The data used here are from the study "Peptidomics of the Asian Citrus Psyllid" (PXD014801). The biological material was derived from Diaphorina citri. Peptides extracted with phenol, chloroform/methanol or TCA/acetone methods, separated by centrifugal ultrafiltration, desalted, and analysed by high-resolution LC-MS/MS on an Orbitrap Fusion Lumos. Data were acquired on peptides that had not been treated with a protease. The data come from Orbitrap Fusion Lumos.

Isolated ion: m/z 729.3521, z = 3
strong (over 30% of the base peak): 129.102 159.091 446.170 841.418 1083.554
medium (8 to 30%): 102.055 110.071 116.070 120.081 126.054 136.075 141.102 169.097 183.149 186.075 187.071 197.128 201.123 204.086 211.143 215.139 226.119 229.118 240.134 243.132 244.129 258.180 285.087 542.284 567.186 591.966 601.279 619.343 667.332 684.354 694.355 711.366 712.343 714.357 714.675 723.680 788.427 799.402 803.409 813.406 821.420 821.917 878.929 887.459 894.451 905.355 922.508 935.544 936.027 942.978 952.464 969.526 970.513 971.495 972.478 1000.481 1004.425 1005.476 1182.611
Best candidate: WDKDASSDVVNKFRNYEI
Assignment confidence: 99%
Molecular formula: C97H144N26O32; Error: -4.4 ppm; Intensity explained: 34%; From protein: J domain-containing protein (LOC103512654, A0A1S3D6T6); Position in protein: 159-176; Precursor neutral mass: 2185.034 Da
Ions assigned: 102.055 imm. E, 120.081 imm. F, 136.075 imm. Y, 159.091 imm. W, 243.132 y2-18, 542.284 y8(2+), 667.332 y17(3+), 694.355 y5, 723.680 parent-17(3+), 821.420 y14(2+), 821.917 y14(2+) isotope, 841.418 y6, 878.929 y15(2+), 905.355 b8, 942.978 y16(2+), 969.526 y7, 1000.481 y17(2+), 1004.425 b9, 1083.554 y8, 1182.611 y9